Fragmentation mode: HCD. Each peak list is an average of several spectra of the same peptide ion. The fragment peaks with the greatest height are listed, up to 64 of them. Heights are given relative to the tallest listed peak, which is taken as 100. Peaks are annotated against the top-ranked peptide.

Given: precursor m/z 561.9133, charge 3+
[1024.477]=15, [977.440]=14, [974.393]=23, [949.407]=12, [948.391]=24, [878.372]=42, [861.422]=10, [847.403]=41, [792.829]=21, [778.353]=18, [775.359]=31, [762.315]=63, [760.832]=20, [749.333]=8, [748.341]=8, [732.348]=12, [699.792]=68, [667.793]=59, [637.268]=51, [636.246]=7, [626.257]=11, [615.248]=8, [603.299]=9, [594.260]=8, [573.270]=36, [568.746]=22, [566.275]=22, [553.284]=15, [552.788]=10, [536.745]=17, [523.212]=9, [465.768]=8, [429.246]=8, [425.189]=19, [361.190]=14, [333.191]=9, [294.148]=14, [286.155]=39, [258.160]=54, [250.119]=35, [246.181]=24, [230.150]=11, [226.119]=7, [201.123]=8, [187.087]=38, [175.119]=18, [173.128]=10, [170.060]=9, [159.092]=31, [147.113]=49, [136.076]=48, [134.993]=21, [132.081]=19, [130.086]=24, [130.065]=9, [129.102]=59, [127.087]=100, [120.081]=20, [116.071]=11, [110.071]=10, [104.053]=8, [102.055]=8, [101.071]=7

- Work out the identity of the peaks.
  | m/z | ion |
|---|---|
| 147.113 | y1 +K |
| 294.148 | y2 +M(+15.99) |
| 425.189 | y3 +M |
| 637.268 | y5 +PD |
| 568.746 | y9^2 |
| 626.257 | y10^2 +D |
| 699.792 | y11^2 +F |
| 792.829 | y12^2 +W |
| 286.155 | b2 +VW |
| 129.102 | y1-18 |
| 130.086 | y1-17 |
| 230.150 | y2-64 |
| 361.190 | y3-64 |
| 573.270 | y5-64 |
| 536.745 | y9-64^2 |
| 594.260 | y10-64^2 |
| 667.793 | y11-64^2 |
| 760.832 | y12-64^2 |
| 258.160 | a2 |
| 104.053 | M immonium |
| 120.081 | F immonium |
| 159.092 | W immonium |

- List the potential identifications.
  {"VWFDNRNDPDMM(+15.99)K": 0.90, "VWFDNRNDPDM(+15.99)MK": 0.10}

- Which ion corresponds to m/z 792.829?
  m/z 792.829 is y12^2: the last 12 residues (WFDNRNDPDMMK), charge 2+.

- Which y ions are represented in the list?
  y1, y2, y3, y5, y9, y10, y11 and y12.